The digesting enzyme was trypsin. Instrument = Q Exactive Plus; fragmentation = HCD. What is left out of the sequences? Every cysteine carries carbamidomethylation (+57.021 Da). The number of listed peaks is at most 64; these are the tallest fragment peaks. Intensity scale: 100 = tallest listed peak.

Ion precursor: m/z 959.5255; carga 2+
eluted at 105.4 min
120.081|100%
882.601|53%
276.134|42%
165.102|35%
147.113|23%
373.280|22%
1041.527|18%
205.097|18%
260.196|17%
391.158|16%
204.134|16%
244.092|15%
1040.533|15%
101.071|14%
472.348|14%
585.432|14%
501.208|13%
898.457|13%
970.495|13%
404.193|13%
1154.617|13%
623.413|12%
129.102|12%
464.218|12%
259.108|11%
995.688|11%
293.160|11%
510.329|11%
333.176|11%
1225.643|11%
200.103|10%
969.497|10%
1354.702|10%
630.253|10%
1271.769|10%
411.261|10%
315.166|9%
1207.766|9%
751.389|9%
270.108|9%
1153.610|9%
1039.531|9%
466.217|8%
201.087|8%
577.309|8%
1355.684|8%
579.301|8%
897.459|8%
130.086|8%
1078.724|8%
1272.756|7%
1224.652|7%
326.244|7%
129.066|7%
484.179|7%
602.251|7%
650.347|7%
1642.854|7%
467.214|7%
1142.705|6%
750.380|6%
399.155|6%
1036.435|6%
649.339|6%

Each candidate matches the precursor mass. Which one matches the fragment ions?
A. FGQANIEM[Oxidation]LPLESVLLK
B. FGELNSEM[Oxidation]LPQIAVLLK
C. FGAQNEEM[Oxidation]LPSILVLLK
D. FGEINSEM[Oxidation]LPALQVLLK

C, i.e. FGAQNEEM[Oxidation]LPSILVLLK. b and y ion matches: 6 for A, 5 for B, 12 for C and 5 for D.

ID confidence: 99%
Matched peaks: immonium Q at 101.071 | immonium F at 120.081 | int. GA at 129.066 | y1-H2O at 129.102 | y1-NH3 at 130.086 | y1 at 147.113 | int. AQ at 200.103 | b2 at 205.097 | int. NE at 244.092 | y2 at 260.196 | b3 at 276.134 | int. ILV at 326.244 | y3 at 373.280 | b4 at 404.193 | int. LPSI at 411.261 | y4 at 472.348 | b5-NH3 at 501.208 | int. PSILV at 510.329 | y5 at 585.432 | int. PSILVL at 623.413 | b6-NH3 at 630.253 | y8 at 882.601 | y9 at 995.688 | b9 at 1036.435 | y10-CH4SO at 1078.724 | y11-CH4SO at 1207.766 | y11 at 1271.769